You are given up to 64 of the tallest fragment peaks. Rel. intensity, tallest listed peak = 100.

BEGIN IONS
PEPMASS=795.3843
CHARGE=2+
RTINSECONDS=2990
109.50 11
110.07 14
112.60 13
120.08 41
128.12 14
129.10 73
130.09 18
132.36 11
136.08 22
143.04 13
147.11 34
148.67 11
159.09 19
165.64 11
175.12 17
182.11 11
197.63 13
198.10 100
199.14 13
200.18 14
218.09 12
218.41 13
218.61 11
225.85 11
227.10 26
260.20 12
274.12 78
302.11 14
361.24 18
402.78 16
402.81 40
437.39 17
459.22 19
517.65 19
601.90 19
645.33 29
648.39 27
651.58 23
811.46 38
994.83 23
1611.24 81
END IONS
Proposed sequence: DWPENHYSSLTLK
Conf.: 99%
Mods: none
Chemical formula: C72H104N18O23
Theoretical neutral mass: 1588.7522 Da
Precursor mass error: +1.2 ppm
Cleavages seen: 6 of 12
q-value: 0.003
Taxon: Schistosoma mansoni
Measured neutral mass: 1588.754 Da
Identified fragments:
y1 +K	147.11
y2 +L	260.20
y3 +T	361.24
y6 +SSL	648.39
y7 +Y	811.46
b2 +DW	302.11
y1-H2O	129.10
y1-NH3	130.09
a2	274.12
imm(H)	110.07
imm(Y)	136.08
imm(W)	159.09

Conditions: The specimen is from Schistosoma mansoni. Recorded for this sample: material: esophageal fragment of adult worm; time: adult, 45 days after mouse infection. Proteolysis: trypsin. MS instrument: Q Exactive HF.